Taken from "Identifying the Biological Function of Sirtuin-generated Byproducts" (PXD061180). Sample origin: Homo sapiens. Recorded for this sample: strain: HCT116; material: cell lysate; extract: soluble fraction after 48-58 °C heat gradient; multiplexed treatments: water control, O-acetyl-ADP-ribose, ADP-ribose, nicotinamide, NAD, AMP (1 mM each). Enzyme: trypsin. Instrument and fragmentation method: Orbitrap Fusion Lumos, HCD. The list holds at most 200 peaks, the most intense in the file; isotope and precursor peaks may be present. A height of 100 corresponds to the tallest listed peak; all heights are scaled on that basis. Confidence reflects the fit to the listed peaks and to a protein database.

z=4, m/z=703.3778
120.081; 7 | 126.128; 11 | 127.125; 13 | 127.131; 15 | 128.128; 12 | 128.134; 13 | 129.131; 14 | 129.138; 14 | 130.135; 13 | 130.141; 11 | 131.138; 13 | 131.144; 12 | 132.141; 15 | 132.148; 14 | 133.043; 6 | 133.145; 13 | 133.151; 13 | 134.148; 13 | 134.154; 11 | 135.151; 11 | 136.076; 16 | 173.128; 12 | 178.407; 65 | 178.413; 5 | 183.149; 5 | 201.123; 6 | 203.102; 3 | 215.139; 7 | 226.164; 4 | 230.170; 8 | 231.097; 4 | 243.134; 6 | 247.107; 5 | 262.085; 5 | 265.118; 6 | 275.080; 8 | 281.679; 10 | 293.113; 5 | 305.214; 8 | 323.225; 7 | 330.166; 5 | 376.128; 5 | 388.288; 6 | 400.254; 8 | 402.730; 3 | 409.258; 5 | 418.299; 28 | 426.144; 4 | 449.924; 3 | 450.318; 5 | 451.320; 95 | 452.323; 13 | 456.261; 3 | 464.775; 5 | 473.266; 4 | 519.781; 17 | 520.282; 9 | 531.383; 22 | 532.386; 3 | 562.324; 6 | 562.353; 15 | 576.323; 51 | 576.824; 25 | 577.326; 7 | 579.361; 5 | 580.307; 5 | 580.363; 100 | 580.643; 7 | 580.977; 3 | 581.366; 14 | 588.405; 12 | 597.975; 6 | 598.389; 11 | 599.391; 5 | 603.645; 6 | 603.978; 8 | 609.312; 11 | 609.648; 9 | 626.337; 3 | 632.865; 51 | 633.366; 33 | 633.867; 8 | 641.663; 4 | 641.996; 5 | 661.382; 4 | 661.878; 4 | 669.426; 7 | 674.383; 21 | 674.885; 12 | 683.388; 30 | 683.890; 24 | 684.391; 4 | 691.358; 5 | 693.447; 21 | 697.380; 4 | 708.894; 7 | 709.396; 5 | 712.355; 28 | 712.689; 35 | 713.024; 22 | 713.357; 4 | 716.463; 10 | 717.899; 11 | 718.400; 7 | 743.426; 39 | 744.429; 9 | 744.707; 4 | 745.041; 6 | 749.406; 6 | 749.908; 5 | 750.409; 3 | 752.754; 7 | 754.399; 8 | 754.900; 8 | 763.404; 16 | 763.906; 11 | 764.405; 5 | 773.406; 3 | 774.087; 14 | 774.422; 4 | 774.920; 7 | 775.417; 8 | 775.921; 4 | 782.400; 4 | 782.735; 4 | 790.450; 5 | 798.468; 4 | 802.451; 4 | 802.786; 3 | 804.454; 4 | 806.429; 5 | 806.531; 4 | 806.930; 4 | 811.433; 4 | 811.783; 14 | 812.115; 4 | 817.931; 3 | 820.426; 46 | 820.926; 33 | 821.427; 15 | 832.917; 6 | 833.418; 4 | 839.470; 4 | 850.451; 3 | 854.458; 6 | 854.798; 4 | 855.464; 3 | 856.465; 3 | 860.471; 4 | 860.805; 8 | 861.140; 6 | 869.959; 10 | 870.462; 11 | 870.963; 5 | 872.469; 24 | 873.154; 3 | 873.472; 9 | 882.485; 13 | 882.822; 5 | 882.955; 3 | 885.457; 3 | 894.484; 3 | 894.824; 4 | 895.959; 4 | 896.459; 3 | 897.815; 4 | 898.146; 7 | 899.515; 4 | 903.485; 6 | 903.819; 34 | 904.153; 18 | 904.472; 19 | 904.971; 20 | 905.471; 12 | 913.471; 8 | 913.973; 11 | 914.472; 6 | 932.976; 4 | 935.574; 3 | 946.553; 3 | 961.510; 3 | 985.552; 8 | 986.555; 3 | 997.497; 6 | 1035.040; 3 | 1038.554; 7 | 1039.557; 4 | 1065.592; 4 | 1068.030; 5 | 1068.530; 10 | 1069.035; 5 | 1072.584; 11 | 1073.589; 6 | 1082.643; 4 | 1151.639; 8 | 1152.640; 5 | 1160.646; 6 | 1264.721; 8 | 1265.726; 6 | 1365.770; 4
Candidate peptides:
- [TMTpro]-RVEDAYILTC[Carbamidomethyl]NVSLEYEK[TMTpro] (prob. 99%)
Error: +0.1 ppm | Intensity explained: 61% | Precursor neutral mass: 2809.482 Da
Annotation: y1 (451.32), y1++ (226.16), y2 (580.36), y3 (743.43), y4 (872.47), y5 (985.55), y6 (1072.58), b4 (804.45), b4++ (402.73), b6 (1038.55), b6++ (519.78), b7 (1151.64), b7++ (576.32), b8 (1264.72), b8++ (632.87), b9 (1365.77), b9++ (683.39), b10++ (763.40), b11++ (820.43), b12++ (869.96), b13++ (913.47), y2-H2O (562.35), y2-H2O++ (281.68), y4-H2O (854.46), b9-H2O++ (674.38), b10-H2O++ (754.40), b13-H2O++ (904.47), b14-NH3++ (961.51), int(SL-CO) (173.13), int(SL) (201.12), int(LT) (215.14), int(LE) (243.13), int(TC[Carbamidomethyl]) (262.09), int(EY-CO) (265.12), int(C[Carbamidomethyl]N) (275.08), int(EY) (293.11), int(SLE) (330.17), int(TC[Carbamidomethyl]N) (376.13), Imm-C(cam) (133.04), Imm-Y (136.08), cleaved tag (305.21), reporter ion (126.13), reporter ion (127.13), reporter ion (127.13), reporter ion (128.13), reporter ion (128.13), reporter ion (129.13), reporter ion (129.14), reporter ion (130.14), reporter ion (130.14), reporter ion (131.14), reporter ion (131.14), reporter ion (132.14), reporter ion (132.15), reporter ion (133.15), reporter ion (133.15), reporter ion (134.15), reporter ion (134.15), reporter ion (135.15), y1 isotope (452.32), b6++ isotope (520.28), b7++ isotope (576.82), b7++ 2nd isotope (577.33), y2 isotope (581.37), b8++ isotope (633.37), b8++ 2nd isotope (633.87), b9-H2O++ isotope (674.89), b9++ isotope (683.89), b9++ 2nd isotope (684.39), y3 isotope (744.43), b10-H2O++ isotope (754.90), b10++ isotope (763.91), b10++ 2nd isotope (764.41), b11++ isotope (820.93), b11++ 2nd isotope (821.43), y4-H2O isotope (855.46), y4-H2O 2nd isotope (856.47), b12++ isotope (870.46), b12++ 2nd isotope (870.96), y4 isotope (873.47), b13-H2O++ isotope (904.97), b13-H2O++ 2nd isotope (905.47), b13++ isotope (913.97), b13++ 2nd isotope (914.47), y5 isotope (986.56), b6 isotope (1039.56), y6 isotope (1073.59), b7 isotope (1152.64), b8 isotope (1265.73)